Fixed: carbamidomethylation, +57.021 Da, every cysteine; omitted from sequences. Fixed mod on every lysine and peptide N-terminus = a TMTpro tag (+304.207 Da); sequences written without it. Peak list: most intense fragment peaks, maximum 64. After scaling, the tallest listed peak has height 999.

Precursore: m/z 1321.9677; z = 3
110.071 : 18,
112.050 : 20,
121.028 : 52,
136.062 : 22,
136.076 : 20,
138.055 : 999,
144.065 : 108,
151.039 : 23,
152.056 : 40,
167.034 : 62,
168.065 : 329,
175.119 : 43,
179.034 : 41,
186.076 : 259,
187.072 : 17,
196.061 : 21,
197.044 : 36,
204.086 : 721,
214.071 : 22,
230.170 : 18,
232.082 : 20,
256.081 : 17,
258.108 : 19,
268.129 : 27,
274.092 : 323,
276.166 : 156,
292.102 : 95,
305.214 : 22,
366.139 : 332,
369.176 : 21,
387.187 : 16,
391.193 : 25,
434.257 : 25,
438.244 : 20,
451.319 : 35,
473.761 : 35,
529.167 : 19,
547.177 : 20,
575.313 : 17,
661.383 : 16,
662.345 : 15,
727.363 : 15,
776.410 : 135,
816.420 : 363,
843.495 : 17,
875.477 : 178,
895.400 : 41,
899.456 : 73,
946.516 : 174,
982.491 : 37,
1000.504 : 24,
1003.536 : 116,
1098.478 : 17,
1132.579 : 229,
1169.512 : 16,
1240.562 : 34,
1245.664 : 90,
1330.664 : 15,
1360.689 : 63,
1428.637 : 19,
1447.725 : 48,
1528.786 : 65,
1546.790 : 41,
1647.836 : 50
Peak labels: 175.12 is y1 +R, 276.17 is y2 +T, 391.19 is y3 +D, 575.31 is y5 +AI, 662.35 is y6 +S, 816.42 is y8 +PG, 1098.48 is y10 +TT[Phospho], 1169.51 is y11 +A, 1240.56 is y12 +A, 1428.64 is y14 +ST, 434.26 is b1 +E, 661.38 is b3 +IN, 776.41 is b4 +D, 875.48 is b5 +V, 946.52 is b6 +A, 1003.54 is b7 +G, 1132.58 is b8 +E, 1245.66 is b9 +I, 1360.69 is b10 +D, 1447.73 is b11 +S, 1546.79 is b12 +V, 1647.84 is b13 +T, 899.46 is y9-H3PO4, 1000.50 is y10-H3PO4, 1330.66 is y14-H3PO4, 1528.79 is b12-H2O, 258.11 is int. AGE, 387.19 is int. PSTT, 305.21 is cleaved tag
Peptide matches:
- EINDVAGEIDSVTSSGTAPSTTVSTAATT[Phospho]PGSAIDTR | 0.98
Calculated monoisotopic mass: 3962.8806 Da
Protein: Centrosomal protein 170 (Cep170, A0A0G2K315)
Position in protein: 1367-1403
Species: Rattus norvegicus
Precursor neutral mass: 3962.881 Da
Stretches of unproven order: I2-N3, S14-V23, S24-T25, T28-T29, P30-G31, A33-I34

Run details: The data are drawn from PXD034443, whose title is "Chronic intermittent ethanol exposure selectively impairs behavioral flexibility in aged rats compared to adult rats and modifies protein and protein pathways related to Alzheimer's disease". Sample origin: Rattus norvegicus. Sample details: material: hippocampus; time: young adult (8 weeks old at start); extract: phosphopeptide enrichment; tmt mix: ethanol gavage and water gavage rats; fraction: 10. The protease used was trypsin. Which instrument? Q Exactive HF.